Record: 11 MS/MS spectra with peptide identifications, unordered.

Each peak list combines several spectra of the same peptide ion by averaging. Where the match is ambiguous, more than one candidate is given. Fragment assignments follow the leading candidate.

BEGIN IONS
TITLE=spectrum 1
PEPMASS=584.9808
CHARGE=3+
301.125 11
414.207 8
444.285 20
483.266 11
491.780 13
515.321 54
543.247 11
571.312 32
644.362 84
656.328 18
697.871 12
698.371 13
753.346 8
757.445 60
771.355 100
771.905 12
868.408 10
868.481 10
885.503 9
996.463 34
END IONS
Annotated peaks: 444.285 y4, 515.321 y5, 644.362 y6, 757.445 y7, 885.503 y8, 491.780 y9++, 301.125 b2, 414.207 b3, 543.247 b4, 656.328 b5, 771.355 b6, 868.408 b7, 996.463 b8, 868.481 y8-NH3, 483.266 y9-NH3++, 753.346 b6-H2O
Top candidate: YHIELDPQLEALVGR
Confidence: very high

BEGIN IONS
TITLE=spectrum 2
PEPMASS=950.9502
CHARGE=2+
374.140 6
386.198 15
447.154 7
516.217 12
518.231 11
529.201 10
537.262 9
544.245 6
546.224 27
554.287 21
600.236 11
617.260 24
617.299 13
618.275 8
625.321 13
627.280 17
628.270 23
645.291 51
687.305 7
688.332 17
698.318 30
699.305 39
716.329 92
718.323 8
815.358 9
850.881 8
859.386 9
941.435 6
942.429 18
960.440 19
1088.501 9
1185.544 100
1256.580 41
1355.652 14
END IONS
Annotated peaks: 687.305 y5, 859.386 y7, 960.440 y8, 1088.501 y10, 1185.544 y11, 1256.580 y12, 1355.652 y13, 815.358 y15++, 850.881 y16++, 386.198 b4, 546.224 b5, 645.291 b6, 716.329 b7, 941.435 b10, 529.201 b5-NH3, 627.280 b6-H2O, 628.270 b6-NH3, 698.318 b7-H2O, 699.305 b7-NH3, 518.231 a5, 617.299 a6, 688.332 a7, 942.429 parent-NH3++, 374.140 int NC[Carbamidomethyl]V, 447.154 int TANC[Carbamidomethyl]
Top candidate: VTANC[Carbamidomethyl]VAPGATATDMFFK
Confidence: very high

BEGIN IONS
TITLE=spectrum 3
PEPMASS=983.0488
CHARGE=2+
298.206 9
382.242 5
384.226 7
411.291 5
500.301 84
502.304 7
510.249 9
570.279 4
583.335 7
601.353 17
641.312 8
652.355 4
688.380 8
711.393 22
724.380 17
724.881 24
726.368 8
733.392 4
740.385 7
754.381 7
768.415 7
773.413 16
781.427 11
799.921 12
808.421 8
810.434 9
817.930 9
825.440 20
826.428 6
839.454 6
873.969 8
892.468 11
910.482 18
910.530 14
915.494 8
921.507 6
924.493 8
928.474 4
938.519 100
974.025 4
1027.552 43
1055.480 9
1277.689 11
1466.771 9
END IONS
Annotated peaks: 500.301 y5, 601.353 y6, 688.380 y7, 1027.552 y10, 298.206 b3, 411.291 b4, 583.335 b6, 711.393 b7, 768.415 b8, 825.440 b9, 938.519 b10, 1277.689 b13, 808.421 b9-NH3, 910.530 a10, 974.025 parent-H2O++
Top candidate: VVVLN[Deamidated]GQGGIPELSTPAITV
Confidence: high
Competing matches: VVVLNGQ[Deamidated]GGIPELSTPAITV (very low)
Too few site-determining ions to place the modification firmly.

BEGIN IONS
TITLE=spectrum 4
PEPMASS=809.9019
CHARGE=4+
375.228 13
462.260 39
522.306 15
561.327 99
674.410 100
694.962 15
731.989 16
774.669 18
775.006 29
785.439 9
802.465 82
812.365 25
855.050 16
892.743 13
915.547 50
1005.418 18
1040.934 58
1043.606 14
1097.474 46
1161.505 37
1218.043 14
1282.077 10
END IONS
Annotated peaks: 375.228 y3, 462.260 y4, 561.327 y5, 674.410 y6, 802.465 y7, 915.547 y8, 1043.606 y9, 522.306 y9++, 1005.418 b17++, 1040.934 b18++, 1097.474 b19++, 731.989 b19+++, 1161.505 b20++, 774.669 b20+++, 1218.043 b21++, 812.365 b21+++, 1282.077 b22++, 855.050 b22+++, 892.743 b23+++, 785.439 y7-NH3, 775.006 b20+++ isotope
Top candidate: YAGQTHEEEYTFHSLTDAIQLQIVSSLR
Confidence: high

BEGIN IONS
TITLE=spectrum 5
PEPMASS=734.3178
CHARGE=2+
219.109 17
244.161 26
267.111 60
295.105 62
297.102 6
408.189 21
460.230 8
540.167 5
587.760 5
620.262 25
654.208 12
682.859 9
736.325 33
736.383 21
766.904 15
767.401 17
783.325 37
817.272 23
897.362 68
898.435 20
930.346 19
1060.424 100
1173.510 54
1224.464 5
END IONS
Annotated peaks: 244.161 y2, 460.230 y4, 620.262 y5, 783.325 y6, 897.362 y7, 1060.424 y8, 1173.510 y9, 295.105 b2, 408.189 b3, 1224.464 b9, 267.111 a2, 540.167 int YC[Carbamidomethyl]TD
Top candidate: YMIYNYC[Carbamidomethyl]TDPK
Confidence: very high

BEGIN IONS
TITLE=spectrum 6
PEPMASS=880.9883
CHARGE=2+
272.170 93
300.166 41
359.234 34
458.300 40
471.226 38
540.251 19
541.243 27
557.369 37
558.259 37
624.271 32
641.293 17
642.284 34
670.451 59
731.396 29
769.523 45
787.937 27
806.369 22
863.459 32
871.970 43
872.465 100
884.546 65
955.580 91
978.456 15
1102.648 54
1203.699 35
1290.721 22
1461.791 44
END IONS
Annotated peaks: 359.234 y3, 458.300 y4, 557.369 y5, 670.451 y6, 769.523 y7, 884.546 y8, 955.580 y9, 1102.648 y10, 1203.699 y11, 1290.721 y12, 1461.791 y14, 731.396 y14++, 787.937 y15++, 300.166 b2, 471.226 b4, 558.259 b5, 806.369 b7, 540.251 b5-H2O, 641.293 b6-H2O, 642.284 b6-NH3, 272.170 a2, 871.970 parent-H2O++, 872.465 parent-NH3++
Top candidate: WIGNSTFADVLVVLAR
Confidence: very high

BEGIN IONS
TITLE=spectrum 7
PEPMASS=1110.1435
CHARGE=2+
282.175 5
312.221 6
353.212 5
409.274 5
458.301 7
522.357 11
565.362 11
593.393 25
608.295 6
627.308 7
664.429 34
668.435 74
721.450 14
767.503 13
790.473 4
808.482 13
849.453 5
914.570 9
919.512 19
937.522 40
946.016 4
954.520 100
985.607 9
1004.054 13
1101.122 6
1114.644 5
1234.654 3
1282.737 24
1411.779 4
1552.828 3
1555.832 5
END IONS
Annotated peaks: 458.301 y4, 668.435 y6, 767.503 y7, 914.570 y8, 985.607 y9, 1114.644 y10, 1282.737 y12, 1411.779 y13, 1555.832 y15, 849.453 y17++, 954.520 y19++, 1004.054 y20++, 312.221 b3, 409.274 b4, 522.357 b5, 593.393 b6, 664.429 b7, 721.450 b8, 808.482 b9, 937.522 b10, 1234.654 b13, 790.473 b9-H2O, 919.512 b10-H2O, 1101.122 parent-H2O++, 282.175 int PIA, 353.212 int PIAA
Top candidate: VLVPIAAGSEPAEAFVPIAVLR
Confidence: very high

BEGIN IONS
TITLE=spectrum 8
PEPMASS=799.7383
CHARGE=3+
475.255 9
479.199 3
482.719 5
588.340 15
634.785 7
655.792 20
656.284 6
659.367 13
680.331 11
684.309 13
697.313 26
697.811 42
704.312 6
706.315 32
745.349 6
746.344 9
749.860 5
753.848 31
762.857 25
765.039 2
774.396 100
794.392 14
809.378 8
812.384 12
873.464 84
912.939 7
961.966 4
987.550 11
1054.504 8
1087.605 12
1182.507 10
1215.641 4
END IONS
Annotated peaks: 475.255 y4, 588.340 y5, 659.367 y6, 774.396 y7, 873.464 y8, 1087.605 y10, 1215.641 y11, 680.331 b7, 1182.507 b13, 655.792 b14++, 706.315 b15++, 762.857 b16++, 812.384 b17++, 961.966 b20++, 482.719 b11-H2O++, 697.313 b15-H2O++, 697.811 b15-NH3++, 753.848 b16-H2O++, 656.284 b14++ isotope
Top candidate: VSGHGLEGASSAEQTLVN[Deamidated]ALTQAR
Confidence: high

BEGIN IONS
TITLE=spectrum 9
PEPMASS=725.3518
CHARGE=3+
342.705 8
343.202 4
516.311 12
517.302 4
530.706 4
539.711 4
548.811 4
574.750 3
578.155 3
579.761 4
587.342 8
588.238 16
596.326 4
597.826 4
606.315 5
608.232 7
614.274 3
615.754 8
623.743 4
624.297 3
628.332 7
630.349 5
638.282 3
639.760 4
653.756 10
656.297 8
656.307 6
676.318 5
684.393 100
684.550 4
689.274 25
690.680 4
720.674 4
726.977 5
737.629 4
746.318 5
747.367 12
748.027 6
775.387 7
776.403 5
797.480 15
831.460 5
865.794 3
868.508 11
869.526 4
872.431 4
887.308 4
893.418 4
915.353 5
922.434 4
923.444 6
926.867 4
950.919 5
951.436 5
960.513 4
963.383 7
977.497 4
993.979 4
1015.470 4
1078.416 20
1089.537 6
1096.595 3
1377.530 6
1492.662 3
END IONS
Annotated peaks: 516.311 y4, 587.342 y5, 684.393 y6, 342.705 y6++, 797.480 y7, 868.508 y8, 1096.595 y10, 548.811 y10++, 606.315 y11++, 963.383 b8, 1078.416 b9, 539.711 b9++, 588.238 b10++, 653.756 b11++, 1377.530 b12, 689.274 b12++, 530.706 b9-H2O++, 343.202 y6++ isotope
Top candidate: YGMDHPYVDPMALPAEVLR
Confidence: very high

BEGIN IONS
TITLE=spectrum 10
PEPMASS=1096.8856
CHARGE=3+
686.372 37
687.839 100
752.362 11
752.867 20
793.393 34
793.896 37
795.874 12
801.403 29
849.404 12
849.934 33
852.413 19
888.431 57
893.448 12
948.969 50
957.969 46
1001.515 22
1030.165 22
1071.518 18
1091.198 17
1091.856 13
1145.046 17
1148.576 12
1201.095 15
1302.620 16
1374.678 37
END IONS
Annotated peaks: 686.372 y6, 801.403 y7, 888.431 y8, 1001.515 y9, 1148.576 y10, 1374.678 y12, 687.839 y12++, 752.362 y13++, 795.874 y14++, 852.413 y15++, 1030.165 y27+++, 793.393 b14++, 849.934 b15++, 893.448 b16++, 957.969 b17++, 1201.095 b21++, 948.969 b17-H2O++, 1091.198 parent-NH3+++, 752.867 y13++ isotope, 793.896 b14++ isotope
Top candidate: TVPDFLSSHLFNNILSEPEFLSDPETAIR
Confidence: high

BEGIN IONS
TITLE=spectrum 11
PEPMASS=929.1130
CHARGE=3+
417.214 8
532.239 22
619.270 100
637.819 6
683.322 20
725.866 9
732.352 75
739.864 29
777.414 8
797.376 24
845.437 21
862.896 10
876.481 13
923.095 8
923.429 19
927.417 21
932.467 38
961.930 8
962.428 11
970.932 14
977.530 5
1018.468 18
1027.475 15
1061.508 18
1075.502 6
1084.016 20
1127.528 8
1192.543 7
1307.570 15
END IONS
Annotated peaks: 417.214 y3, 532.239 y4, 619.270 y5, 732.352 y6, 845.437 y7, 932.467 y8, 1061.508 y9, 1192.543 y10, 1307.570 y11, 777.414 b8, 876.481 b9, 977.530 b10, 683.322 b13++, 739.864 b14++, 797.376 b15++, 862.896 b16++, 927.417 b17++, 970.932 b18++, 1027.475 b19++, 1084.016 b20++, 1127.528 b21++, 961.930 b18-H2O++, 1018.468 b19-H2O++, 1075.502 b20-NH3++, 923.095 parent-H2O+++, 923.429 parent-NH3+++, 962.428 b18-H2O++ isotope
Top candidate: VASTHPLAVTNC[Carbamidomethyl]NIDMESLISDQNR
Confidence: very high

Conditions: Sample origin: Zea mays. The fragments were produced by CID.